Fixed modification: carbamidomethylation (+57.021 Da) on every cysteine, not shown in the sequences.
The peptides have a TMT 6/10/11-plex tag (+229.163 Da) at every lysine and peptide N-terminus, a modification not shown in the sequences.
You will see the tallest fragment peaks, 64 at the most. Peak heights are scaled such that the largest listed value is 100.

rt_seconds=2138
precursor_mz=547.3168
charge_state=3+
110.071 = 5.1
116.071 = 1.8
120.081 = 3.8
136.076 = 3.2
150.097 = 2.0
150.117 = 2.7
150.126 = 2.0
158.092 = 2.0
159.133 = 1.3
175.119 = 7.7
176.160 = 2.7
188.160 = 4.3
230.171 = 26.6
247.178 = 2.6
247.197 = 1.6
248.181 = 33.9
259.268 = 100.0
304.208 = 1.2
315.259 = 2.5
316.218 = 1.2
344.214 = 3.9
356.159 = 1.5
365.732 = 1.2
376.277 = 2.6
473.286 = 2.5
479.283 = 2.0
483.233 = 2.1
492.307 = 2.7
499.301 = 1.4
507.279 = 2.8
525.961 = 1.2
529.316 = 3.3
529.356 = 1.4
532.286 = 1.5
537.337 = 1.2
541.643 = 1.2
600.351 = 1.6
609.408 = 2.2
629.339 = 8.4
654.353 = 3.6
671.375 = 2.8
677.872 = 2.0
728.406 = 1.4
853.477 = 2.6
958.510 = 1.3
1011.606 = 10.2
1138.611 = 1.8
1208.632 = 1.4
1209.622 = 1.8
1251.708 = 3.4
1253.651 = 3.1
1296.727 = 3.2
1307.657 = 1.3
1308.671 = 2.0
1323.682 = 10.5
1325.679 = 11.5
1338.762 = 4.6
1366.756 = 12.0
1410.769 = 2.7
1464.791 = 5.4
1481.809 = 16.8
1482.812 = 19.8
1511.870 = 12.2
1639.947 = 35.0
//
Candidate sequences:
- NYFKPSGNVR 0.99
Modifications: only the fixed ones
Molecular formula: C69[13C]8H120N18[15N]2O19
Theoretical neutral mass: 1638.9248 Da
Precursor mass error: +2.3 ppm
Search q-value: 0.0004
From protein: Uncharacterized protein YvbT (yvbT, O32254)
Location: 146-155
Protein's organism: Bacillus subtilis
Observed mass: 1638.929 Da
Identified fragments: 120.08 [immonium F], 136.08 [immonium Y], 158.09 [y1-NH3], 175.12 [y1], 230.17 [tag ion], 316.22 [a1], 344.21 [b1], 479.28 [a2], 507.28 [b2], 532.29 [y5], 541.64 [parent-NH3+++], 629.34 [y6], 654.35 [b3], 1011.61 [b4], 1296.73 [y9], 1338.76 [a8], 1366.76 [b8], 1639.95 [parent]

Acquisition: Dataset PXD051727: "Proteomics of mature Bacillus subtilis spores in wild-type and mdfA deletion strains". The biological source of the sample is Bacillus subtilis PY79. Experimental condition: strain: PY79; material: mature spores; extract: high pH reversed-phase peptide fraction; fraction: 8. Proteolysis was carried out with trypsin. The mass spectrometer was Orbitrap Fusion.